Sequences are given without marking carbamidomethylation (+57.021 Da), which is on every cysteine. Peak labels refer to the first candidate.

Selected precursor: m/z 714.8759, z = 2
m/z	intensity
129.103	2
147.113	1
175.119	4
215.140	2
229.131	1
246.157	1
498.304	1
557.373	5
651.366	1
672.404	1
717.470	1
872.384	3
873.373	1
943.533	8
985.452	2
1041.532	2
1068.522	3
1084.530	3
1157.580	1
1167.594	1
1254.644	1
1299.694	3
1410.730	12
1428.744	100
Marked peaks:
| m/z | ion |
|---|---|
| 175.119 | y(1) |
| 246.157 | y(2) |
| 557.373 | y(5) |
| 672.404 | y(6) |
| 943.533 | y(8) |
| 1299.694 | y(11) |
| 872.384 | b(7) |
| 985.452 | b(8) |
| 1084.530 | b(9) |
| 1254.644 | b(11) |
| 229.131 | y(2)-NH3 |
| 1041.532 | y(9)-NH3 |
| 215.140 | a(2) |
| 1428.744 | parent |
ID: EIQDRDDLVVAR
Confidence: secure, 99%
Not ruled out: none
Molecular formula: C59H101N19O22
Calculated monoisotopic mass: 1427.7369 Da
Matched intensity: 84%
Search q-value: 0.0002
From protein: Uncharacterized protein (CAALFM_C202310WA, A0A1D8PGJ9)
Organism: Candida albicans
Residues whose order the peaks leave open: I2-D4, R5-D6

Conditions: Species sampled: Candida albicans. The study develops mass spectrometry and bioinformatics pipelines to detect low-level amino acid misincorporation across the Candida albicans proteome. It compares a wild-type strain with an engineered strain that misincorporates leucine at high levels at CUG codons. Each lysate was split into 8 gel fractions, and the fractions were reinjected using exclusion lists. Sample details: strain: T0; genotype: wild type; material: cells; medium: YPD; time: exponential phase (OD 1.0-1.5). Digestion: trypsin. Spectrometer: Q Exactive.